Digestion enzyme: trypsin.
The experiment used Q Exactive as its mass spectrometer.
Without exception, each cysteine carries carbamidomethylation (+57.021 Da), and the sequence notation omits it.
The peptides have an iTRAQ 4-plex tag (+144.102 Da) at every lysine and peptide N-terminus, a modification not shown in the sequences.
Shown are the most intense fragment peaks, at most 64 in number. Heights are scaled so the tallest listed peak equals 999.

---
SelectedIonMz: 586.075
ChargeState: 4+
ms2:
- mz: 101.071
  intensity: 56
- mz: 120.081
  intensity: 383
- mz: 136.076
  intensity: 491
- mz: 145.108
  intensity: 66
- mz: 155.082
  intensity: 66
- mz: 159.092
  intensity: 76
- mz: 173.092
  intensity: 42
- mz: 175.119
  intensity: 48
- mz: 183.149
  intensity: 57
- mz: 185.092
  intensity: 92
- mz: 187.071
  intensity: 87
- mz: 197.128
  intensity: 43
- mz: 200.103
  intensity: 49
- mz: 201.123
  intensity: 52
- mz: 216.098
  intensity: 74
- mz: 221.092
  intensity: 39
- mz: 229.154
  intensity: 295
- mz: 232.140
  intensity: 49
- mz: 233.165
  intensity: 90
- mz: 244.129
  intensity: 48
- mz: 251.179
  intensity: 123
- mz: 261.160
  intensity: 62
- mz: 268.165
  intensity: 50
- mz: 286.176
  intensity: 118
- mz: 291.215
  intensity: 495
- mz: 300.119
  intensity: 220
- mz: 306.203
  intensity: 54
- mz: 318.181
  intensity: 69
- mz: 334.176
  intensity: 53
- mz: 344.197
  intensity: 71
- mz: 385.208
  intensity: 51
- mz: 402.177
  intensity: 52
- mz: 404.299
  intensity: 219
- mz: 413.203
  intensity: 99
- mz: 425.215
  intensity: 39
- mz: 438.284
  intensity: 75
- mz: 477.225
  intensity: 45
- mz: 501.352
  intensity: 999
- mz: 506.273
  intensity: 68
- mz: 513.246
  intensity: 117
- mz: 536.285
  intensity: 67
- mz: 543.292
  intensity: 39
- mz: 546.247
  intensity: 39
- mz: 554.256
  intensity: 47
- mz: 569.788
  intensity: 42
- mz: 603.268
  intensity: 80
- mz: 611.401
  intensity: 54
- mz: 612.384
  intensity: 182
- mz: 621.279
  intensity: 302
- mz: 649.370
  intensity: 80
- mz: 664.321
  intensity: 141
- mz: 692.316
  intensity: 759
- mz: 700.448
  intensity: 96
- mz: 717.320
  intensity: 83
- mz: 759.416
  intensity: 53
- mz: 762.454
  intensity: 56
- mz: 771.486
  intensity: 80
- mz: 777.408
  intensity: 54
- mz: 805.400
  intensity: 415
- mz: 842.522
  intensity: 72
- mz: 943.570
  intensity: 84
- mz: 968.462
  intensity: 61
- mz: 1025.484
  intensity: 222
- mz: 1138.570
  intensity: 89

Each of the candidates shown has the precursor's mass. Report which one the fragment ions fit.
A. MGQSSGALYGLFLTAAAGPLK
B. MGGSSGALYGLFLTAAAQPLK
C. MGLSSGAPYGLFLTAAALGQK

MGGSSGALYGLFLTAAAQPLK (B).

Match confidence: high, 99%
Matched peaks: immonium Q at 101.07, immonium F at 120.08, immonium Y at 136.08, cleaved tag at 145.11, TA-H2O internal at 155.08, TA internal at 173.09, AQ internal at 200.10, SGA internal at 216.10, YG internal at 221.09, LF-CO internal at 233.17, TAA internal at 244.13, y(3)^2 at 251.18, LF internal at 261.16, LTA-H2O internal at 268.17, LTA internal at 286.18, y(1) at 291.22, GLF internal at 318.18, LYG internal at 334.18, y(2) at 404.30, b(4) at 477.23, y(3) at 501.35, b(5)-H2O at 546.25, b(6)-H2O at 603.27, y(4)-H2O at 611.40, y(4)-NH3 at 612.38, b(6) at 621.28, a(7) at 664.32, b(7) at 692.32, y(5) at 700.45, y(6) at 771.49, a(8) at 777.41, b(8) at 805.40, y(7) at 842.52, y(8) at 943.57, b(9) at 968.46, b(10) at 1025.48, b(11) at 1138.57